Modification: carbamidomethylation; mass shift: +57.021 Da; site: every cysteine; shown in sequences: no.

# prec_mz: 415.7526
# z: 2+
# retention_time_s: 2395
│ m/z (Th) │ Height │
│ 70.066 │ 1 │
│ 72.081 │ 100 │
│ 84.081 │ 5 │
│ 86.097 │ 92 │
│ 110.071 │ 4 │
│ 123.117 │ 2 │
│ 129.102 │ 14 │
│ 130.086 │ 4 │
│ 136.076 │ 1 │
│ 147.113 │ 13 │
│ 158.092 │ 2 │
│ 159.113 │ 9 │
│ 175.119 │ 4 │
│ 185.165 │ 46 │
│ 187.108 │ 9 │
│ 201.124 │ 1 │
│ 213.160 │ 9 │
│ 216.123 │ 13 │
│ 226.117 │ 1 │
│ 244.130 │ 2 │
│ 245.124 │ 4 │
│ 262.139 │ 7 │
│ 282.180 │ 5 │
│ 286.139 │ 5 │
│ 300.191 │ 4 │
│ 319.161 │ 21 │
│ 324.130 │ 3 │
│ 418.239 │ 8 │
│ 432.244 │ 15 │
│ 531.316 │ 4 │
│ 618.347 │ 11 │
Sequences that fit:
1) VLSVIGDK, 0.99
Mods: none; Formula: C37H67N9O12; Precursor error: -0.3 ppm; Matched intensity: 90%; Neutral mass: 829.491 Da; Order not fixed by the main ion series: V1-L2
Fragment annotation: y1 = 147.113 | y2 = 262.139 | y3 = 319.161 | y4 = 432.244 | y5 = 531.316 | y6 = 618.347 | b2 = 213.160 | b3 = 300.191 | y1-H2O = 129.102 | y1-NH3 = 130.086 | y2-H2O = 244.130 | b3-H2O = 282.180 | a2 = 185.165 | int SV-CO = 159.113 | int SV = 187.108 | int LS = 201.124 | int IGD = 286.139 | imm. V = 72.081 | imm. K-NH3 = 84.081 | imm. L/I = 86.097

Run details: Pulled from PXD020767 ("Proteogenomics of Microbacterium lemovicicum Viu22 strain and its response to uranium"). organism=Microbacterium sp. LEw-1055. Recorded for this sample: strain: Viu22. Peptides were generated by digestion with trypsin. Analysis was carried out on Q Exactive HF.